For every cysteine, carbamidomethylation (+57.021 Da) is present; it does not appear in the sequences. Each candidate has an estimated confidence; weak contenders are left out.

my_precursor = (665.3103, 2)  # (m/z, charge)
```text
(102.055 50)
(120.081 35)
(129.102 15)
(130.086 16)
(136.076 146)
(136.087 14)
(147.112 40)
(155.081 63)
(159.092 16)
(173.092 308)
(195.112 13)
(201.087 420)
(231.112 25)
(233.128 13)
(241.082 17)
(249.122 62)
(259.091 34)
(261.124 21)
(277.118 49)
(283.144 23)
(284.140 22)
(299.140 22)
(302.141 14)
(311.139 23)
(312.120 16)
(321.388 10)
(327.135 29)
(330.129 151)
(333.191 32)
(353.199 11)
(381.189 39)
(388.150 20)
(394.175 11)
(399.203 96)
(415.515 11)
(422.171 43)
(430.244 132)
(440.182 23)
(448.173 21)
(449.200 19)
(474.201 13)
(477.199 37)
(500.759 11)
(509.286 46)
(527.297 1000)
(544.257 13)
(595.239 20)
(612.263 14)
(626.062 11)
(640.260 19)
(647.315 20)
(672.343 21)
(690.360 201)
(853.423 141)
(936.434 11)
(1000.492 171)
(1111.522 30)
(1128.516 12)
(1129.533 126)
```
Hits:
1. AEEFYYPPWK	very high
Mods: none
Chemical formula: C67H84N12O17
Mass error: -1.3 ppm
Explained intensity: 90%
Bond coverage: 8 of 9
Order not fixed by the main ion series: A1-E2
What each peak is: 147.11 (y1 +K) | 333.19 (y2 +W) | 430.24 (y3 +P) | 527.30 (y4 +P) | 690.36 (y5 +Y) | 853.42 (y6 +Y) | 1000.49 (y7 +F) | 1129.53 (y8 +E) | 201.09 (b2 +AE) | 330.13 (b3 +E) | 477.20 (b4 +F) | 640.26 (b5 +Y) | 129.10 (y1-H2O) | 130.09 (y1-NH3) | 509.29 (y4-H2O) | 1111.52 (y8-H2O) | 312.12 (b3-H2O) | 173.09 (a2) | 449.20 (a4) | 612.26 (a5) | 195.11 (internal PP) | 233.13 (internal YP-CO) | 241.08 (internal EE-H2O) | 249.12 (internal EF-CO) | 259.09 (internal EE) | 261.12 (internal YP) | 277.12 (internal EF) | 283.14 (internal FY-CO) | 284.14 (internal PW) | 299.14 (internal YY-CO) | 311.14 (internal FY) | 327.14 (internal YY) | 381.19 (internal PPW) | 422.17 (internal EFY-H2O) | 440.18 (internal EFY) | 474.20 (internal FYY) | 544.26 (internal YPPW) | 102.06 (imm. E) | 120.08 (imm. F) | 136.08 (imm. Y) | 159.09 (imm. W)

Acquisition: Recorded for this sample: run type: standard. Peptide fragmentation: HCD. The peptides are synthetic standards.